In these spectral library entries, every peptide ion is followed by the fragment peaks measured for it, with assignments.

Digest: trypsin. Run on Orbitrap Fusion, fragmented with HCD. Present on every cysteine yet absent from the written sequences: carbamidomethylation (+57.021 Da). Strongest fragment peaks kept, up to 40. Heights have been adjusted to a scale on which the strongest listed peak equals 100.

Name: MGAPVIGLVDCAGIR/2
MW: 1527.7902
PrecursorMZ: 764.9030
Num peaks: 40
129.1020 34
130.0860 19
136.0754 65
147.1124 36
157.1332 15
169.1332 51
173.1280 14
173.4618 20
175.1185 28 y1
185.1280 14
185.1643 43
189.0687 18 b2
191.1174 17
197.1280 50
199.1800 20
200.1389 15
201.1229 25
212.1026 16
213.1592 25
215.1386 20
219.1124 26
227.1747 13
228.1337 15
243.1333 14
251.1022 15
260.1058 19 b3
310.2119 17 PVI internal
348.1548 20
456.2271 13 b5
576.2913 22 y5
635.3514 14 y12(2+)
691.3193 22 y6
790.3864 30 y7
877.4495 16
890.4691 14
903.4709 27 y8
935.4673 19
960.4911 100 y9
1073.5747 71 y10
1269.6946 19 y12
Conf.: 99%

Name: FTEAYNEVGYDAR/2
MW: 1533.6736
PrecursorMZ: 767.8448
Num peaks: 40
129.1021 5
136.0755 14 immonium Y
147.1128 5
155.0818 8
173.4633 100
175.1190 8 y1
201.1234 8
207.1131 7
221.1285 15 a2
231.1123 16 b2-H2O
246.1560 28 y2
248.1605 8
249.1231 13 b2
301.1862 8
308.0903 5
339.1682 7
360.1560 11 b3-H2O
365.1071 5
392.1931 6
397.1554 6
410.2019 6
416.1628 5
449.2023 7 b4
518.6246 6
581.2687 17 y5
680.3370 14 y6
764.8813 6
799.4299 9
809.3773 7 y7
900.5799 6
923.4238 26 y8
988.9119 6
1006.5045 7
1086.4863 9 y9
1157.5175 12 y10
1174.5852 8
1231.6073 7
1286.5593 9 y11
1343.1554 6
1424.5244 6
Conf.: 99%

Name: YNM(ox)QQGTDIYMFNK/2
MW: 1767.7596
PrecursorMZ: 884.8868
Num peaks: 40
147.1124 17 y1
173.4635 14
175.1184 10
187.1436 30
215.1384 27
228.0974 11
234.1442 16
235.1435 58
246.1079 14
261.1554 21 y2
263.1385 28
265.1177 14
278.1131 17 b2
305.1812 18
341.1815 15
408.2233 24 y3
419.2240 36
425.1480 12 b3
532.3080 40
539.2645 17 y4
631.3765 15
702.3260 15 y5
711.3291 16
794.4379 10
867.4191 36
881.4702 12
912.4859 20
938.4916 46
966.4864 27
1025.5229 100
1065.5541 14
1088.5060 18 y9
1135.5706 14
1136.5554 40
1153.5813 50
1266.6638 30
1327.6124 11
1353.6941 16
1410.7178 30
1511.7653 28
Conf.: 99%